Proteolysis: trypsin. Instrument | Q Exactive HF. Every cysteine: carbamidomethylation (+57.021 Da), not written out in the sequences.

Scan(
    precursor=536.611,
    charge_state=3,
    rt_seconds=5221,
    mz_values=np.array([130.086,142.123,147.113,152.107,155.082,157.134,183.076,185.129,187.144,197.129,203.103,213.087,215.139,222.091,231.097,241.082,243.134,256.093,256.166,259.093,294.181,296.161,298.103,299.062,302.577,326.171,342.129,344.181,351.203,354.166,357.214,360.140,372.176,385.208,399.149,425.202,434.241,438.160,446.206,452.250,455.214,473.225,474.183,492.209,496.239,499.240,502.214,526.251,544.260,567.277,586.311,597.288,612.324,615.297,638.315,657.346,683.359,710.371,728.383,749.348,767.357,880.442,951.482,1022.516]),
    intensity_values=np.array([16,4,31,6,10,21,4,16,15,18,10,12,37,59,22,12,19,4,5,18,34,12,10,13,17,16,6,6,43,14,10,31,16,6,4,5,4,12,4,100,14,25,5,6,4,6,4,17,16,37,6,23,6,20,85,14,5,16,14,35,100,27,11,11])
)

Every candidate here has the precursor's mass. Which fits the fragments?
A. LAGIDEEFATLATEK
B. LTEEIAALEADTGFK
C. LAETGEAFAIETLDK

B, i.e. LTEEIAALEADTGFK. In terms of matched b and y ions, the counts are 2 for A, 16 for B and 2 for C.

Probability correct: 99%
What each peak is: 130.086: y1-17 | 147.113: y1 | 157.134: int IA-28 | 185.129: int IA | 187.144: a2 | 197.129: b2-18 | 203.103: int TE-28 | 213.087: int TE-18 | 215.139: b2 | 231.097: int TE | 241.082: int EE-18 | 243.134: int EI | 256.166: int IAA | 259.093: int EE | 294.181: y2 | 326.171: b3-18 | 342.129: int TEE-18 | 344.181: b3 | 351.203: y3 | 354.166: int EEI-18 | 360.140: int TEE | 372.176: int EEI | 385.208: int EIAA | 434.241: y4-18 | 452.250: y4 | 455.214: b4-18 | 473.225: b4 | 567.277: y5 | 586.311: b5 | 638.315: y6 | 657.346: b6 | 710.371: b7-18 | 728.383: b7 | 749.348: y7-18 | 767.357: y7 | 880.442: y8 | 951.482: y9 | 1022.516: y10